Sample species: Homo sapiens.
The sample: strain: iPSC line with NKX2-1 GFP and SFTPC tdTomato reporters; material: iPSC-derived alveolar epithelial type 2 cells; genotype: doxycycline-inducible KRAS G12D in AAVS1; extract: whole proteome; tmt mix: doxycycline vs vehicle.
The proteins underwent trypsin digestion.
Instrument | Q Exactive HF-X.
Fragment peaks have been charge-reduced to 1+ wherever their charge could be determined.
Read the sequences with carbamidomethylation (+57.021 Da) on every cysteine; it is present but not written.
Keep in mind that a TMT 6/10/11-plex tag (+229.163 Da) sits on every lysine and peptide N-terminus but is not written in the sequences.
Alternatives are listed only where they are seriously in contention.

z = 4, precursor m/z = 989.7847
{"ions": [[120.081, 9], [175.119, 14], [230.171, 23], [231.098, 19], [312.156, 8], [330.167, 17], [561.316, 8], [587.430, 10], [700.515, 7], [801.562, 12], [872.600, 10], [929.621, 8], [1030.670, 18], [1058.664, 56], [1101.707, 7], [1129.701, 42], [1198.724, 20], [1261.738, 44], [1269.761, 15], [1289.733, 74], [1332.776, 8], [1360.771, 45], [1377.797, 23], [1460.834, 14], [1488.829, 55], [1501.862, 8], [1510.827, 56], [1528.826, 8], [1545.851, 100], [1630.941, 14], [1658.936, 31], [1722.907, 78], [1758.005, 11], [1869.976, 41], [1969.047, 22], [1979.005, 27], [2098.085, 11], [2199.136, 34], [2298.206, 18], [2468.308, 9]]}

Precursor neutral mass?
In daltons, 3955.110, from (m/z − 1.00728) × 4.

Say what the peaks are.
120.081	F immonium
175.119	y1+
230.171	whole tag
231.098	internal-TE
312.156	internal-VTE-H2O
330.167	internal-VTE
561.316	y4+
587.430	b1+
700.515	b2+
801.562	b3+
872.600	b4+
929.621	b5+
1030.670	a6+
1058.664	b6+
1101.707	a7+
1129.701	b7+
1261.738	a8+
1289.733	b8+
1332.776	a9+
1360.771	b9+
1460.834	a10+
1488.829	b10+
1510.827	y10+
1528.826	b11-NH3+
1545.851	b11+
1630.941	a12+
1658.936	b12+
1722.907	y12+
1758.005	b13+
1869.976	y13+
1969.047	y14+
2098.085	y15+
2199.136	y16+
2298.206	y17+
2468.308	y19+

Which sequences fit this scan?
1. KLTAGEACAQGLVTEVFPDSTFQKEVWTR: 99%